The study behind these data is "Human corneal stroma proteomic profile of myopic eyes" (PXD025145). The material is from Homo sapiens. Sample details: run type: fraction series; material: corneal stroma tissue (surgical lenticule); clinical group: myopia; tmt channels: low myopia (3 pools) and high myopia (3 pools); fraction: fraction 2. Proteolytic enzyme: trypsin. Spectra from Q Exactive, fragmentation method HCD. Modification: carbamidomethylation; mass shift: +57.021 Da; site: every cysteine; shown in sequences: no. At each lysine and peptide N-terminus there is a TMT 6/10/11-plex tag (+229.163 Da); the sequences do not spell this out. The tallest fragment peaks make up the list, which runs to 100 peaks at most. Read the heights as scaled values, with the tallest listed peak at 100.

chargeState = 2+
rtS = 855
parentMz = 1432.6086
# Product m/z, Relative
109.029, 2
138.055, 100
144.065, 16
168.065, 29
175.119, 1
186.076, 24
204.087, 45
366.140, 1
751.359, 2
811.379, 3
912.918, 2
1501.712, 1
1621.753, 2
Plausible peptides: unidentified
Measured neutral mass: 2863.203 Da